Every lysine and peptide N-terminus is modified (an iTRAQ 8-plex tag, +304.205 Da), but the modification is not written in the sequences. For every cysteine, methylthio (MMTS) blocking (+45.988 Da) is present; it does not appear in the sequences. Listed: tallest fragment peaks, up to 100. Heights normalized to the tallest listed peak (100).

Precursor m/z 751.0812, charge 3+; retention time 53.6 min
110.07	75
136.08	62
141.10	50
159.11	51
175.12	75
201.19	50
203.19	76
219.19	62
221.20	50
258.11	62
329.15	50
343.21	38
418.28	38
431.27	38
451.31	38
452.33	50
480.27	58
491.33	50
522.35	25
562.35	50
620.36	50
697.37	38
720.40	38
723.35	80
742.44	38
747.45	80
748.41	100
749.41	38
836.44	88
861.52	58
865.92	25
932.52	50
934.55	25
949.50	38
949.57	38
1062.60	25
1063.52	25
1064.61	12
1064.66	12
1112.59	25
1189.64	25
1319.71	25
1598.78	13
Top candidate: SVQEIAEQLLLENHPAR
Probability correct: 0.98
Precursor mass error: -2.5 ppm
Share of listed intensity explained: 33%
Backbone bonds with an ion: 8 of 16
Species: Homo sapiens
Order not fixed by the main ion series: S1-E4, I5-A6, E7-Q8, E12-N13, P15-R17
Identified fragments:
748.41  b4
836.44  y7
723.35  y6
110.07  imm(H)
480.27  y4
329.15  internal-AEQ
932.52  b6
949.50  y8
343.21  y3
1189.64  b8
1062.60  y9
1319.71  y11

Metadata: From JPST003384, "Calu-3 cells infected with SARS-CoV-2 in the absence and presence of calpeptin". This sample is of Homo sapiens origin. Recorded for this sample: strain: Calu-3; material: cells. Digestion of the proteins employed trypsin. The spectra were recorded on TripleTOF 5600.